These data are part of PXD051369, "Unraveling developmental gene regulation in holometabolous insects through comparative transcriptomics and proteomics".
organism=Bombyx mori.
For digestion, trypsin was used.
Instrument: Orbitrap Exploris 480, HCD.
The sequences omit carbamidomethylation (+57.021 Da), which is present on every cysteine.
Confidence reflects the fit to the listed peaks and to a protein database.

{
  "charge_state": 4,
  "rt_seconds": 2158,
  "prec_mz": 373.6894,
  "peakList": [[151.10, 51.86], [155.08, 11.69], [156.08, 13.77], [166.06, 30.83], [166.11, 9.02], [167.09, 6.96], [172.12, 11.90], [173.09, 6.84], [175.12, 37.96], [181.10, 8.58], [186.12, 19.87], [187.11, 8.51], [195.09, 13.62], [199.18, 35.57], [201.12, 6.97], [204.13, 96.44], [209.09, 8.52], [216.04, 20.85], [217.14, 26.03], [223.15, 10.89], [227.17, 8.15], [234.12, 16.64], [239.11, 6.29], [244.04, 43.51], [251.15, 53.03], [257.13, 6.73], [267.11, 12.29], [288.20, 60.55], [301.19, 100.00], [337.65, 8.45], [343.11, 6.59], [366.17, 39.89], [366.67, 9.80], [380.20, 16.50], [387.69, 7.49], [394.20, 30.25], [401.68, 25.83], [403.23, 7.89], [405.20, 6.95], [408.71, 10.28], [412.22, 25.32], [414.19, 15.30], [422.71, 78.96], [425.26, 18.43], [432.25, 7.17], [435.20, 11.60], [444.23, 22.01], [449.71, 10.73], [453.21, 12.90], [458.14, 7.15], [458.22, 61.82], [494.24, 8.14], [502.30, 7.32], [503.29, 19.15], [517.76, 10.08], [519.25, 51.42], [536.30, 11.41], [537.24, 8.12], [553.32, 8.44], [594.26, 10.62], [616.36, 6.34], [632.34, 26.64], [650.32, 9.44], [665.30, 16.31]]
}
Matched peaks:
m/z 301.19: y3
m/z 204.13: y2
m/z 422.71: b8²⁺
m/z 458.22: b9²⁺
m/z 251.15: b2
m/z 151.10: y3²⁺
m/z 394.20: b7²⁺
m/z 412.22: y4-H2O
m/z 186.12: y2-H2O
m/z 414.19: b8-NH3²⁺
m/z 195.09: int. GH
m/z 155.08: int. PG
m/z 223.15: a2
m/z 449.71: b9-NH3²⁺
m/z 650.32: b6
m/z 187.11: y2-NH3
m/z 494.24: b4
m/z 167.09: int. GH-CO
Top candidate: IHDQVGHGAFEPGK 99%
Formula: C66H98N20O20; Precursor mass error: +1.3 ppm; Bonds covered: 8 of 13; Source protein: Egg-specific protein (693022, Q17219); Cleavage: one end was not made by the enzyme